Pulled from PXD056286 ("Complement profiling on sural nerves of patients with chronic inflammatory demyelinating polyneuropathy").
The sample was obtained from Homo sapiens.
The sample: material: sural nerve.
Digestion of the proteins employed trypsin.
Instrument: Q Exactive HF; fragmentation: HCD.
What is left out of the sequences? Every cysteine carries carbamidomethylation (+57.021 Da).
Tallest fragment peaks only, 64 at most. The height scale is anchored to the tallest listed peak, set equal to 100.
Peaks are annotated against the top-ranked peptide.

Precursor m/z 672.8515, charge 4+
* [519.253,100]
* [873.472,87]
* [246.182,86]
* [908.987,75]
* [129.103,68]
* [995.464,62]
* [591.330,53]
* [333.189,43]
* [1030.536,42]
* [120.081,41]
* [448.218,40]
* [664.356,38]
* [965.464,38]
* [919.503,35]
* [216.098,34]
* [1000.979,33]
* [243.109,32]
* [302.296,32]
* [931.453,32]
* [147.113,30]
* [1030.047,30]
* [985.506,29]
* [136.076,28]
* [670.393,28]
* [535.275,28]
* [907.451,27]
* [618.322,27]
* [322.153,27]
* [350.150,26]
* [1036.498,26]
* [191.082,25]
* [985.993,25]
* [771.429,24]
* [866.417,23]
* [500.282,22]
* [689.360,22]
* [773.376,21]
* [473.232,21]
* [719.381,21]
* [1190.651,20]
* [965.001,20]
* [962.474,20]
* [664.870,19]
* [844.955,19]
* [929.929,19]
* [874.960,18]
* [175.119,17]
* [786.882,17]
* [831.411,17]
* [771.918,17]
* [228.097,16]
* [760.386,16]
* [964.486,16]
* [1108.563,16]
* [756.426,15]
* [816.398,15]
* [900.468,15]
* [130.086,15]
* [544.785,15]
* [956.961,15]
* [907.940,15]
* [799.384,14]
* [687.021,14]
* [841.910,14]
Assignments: 147.113 -> y1 +K; 246.182 -> y2 +V; 756.426 -> y7; 919.503 -> y8 +Y; 1190.651 -> y11 +SAI; 664.356 -> y12 2+ +H; 771.429 -> y14 2+ +TL; 844.955 -> y15 2+ +F; 873.472 -> y16 2+ +G; 908.987 -> y17 2+ +A; 1030.536 -> y19 2+ +N(deam)Q; 1108.563 -> y21 2+ +GV; 473.232 -> b5; 129.103 -> y1-H2O; 130.086 -> y1-NH3; 900.468 -> y17-NH3 2+; 964.486 -> y18-NH3 2+; 228.097 -> b3-H2O; 120.081 -> imm F; 136.076 -> imm Y
Proposed peptides: {"GSTNLGVN(deam)QAGFTLHSAIYAARPDVK": 0.45, "GSTNLGVNQAGFTLHSAIYAARPDVK picked at isotope +1": 0.20, "GSTNLGVNQ(deam)AGFTLHSAIYAARPDVK": 0.20}
From protein: Alpha-adducin (ADD1, P35611)
Taxon: Homo sapiens
Precursor neutral mass: 2687.377 Da